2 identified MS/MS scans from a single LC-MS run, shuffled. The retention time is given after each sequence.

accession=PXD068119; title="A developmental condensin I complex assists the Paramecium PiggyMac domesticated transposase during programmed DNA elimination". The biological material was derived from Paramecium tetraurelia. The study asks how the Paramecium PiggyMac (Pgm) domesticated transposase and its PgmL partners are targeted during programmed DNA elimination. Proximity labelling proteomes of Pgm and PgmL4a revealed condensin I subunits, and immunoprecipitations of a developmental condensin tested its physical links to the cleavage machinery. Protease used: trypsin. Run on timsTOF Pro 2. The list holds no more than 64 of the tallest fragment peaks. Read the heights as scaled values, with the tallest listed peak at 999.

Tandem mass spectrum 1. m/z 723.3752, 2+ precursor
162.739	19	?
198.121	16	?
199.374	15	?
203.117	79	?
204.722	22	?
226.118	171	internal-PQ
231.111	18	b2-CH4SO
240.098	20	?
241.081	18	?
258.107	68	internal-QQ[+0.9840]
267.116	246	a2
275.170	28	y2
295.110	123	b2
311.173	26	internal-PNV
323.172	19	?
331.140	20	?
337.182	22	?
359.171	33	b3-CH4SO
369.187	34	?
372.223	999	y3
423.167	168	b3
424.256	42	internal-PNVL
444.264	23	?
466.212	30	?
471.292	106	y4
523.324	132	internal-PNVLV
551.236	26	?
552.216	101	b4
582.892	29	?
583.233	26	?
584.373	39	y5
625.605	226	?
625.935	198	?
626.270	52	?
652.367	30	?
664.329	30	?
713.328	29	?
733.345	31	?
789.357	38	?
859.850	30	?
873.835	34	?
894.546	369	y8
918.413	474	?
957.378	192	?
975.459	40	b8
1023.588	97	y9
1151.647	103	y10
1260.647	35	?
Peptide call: M[+15.9949]FQQ[+0.9840]PNVLVPQK 99%
Eluted at 48.9 min

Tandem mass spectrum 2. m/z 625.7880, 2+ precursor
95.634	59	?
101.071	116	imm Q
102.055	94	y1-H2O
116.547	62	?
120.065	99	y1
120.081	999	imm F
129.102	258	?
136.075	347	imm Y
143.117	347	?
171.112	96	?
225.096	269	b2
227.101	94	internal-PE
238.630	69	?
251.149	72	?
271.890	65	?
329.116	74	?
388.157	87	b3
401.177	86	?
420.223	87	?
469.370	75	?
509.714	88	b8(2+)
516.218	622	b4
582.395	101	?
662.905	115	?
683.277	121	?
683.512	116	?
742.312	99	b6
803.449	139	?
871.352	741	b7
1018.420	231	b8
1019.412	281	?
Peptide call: SHYQPEEFLT 99%
Eluted at 46.4 min